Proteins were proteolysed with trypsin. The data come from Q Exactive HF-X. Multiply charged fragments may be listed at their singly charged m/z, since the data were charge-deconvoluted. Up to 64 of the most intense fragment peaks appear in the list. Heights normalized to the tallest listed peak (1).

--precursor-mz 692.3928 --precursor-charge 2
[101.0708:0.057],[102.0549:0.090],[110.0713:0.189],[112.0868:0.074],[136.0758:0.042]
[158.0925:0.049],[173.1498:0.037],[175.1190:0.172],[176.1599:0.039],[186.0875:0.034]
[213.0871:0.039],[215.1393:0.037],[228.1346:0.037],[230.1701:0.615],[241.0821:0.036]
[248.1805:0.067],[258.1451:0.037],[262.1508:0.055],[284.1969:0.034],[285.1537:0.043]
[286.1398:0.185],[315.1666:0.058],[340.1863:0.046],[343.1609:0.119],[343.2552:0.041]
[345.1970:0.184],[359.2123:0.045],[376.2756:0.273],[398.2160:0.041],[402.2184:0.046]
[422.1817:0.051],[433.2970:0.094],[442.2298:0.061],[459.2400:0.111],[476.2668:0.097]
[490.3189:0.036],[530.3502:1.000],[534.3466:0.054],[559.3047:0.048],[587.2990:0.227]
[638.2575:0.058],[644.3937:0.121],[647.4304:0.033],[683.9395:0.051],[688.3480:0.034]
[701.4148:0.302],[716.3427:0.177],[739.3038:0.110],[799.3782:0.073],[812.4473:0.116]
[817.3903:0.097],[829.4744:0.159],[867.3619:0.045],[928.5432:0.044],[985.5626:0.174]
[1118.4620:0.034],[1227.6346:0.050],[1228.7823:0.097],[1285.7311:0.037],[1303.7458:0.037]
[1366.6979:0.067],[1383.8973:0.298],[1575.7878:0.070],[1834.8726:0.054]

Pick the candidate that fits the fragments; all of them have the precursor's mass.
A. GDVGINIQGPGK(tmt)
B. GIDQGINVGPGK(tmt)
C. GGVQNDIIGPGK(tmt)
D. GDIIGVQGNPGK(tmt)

D
Ion types: b and y; matched: 4 for A, 4 for B, 3 for C and 9 for D.

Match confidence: 0.99
Assigned peaks: 101.0708 (Imm-Q); 230.1701 (cleaved tag); 258.1451 (a(3)); 284.1969 (internal IIG); 285.1537 (internal GVQ); 286.1398 (b(3)); 376.2756 (y(1)); 433.2970 (y(2)); 530.3502 (y(3)); 644.3937 (y(4)); 701.4148 (y(5)); 812.4473 (y(6)-NH3); 829.4744 (y(6)); 928.5432 (y(7)); 985.5626 (y(8))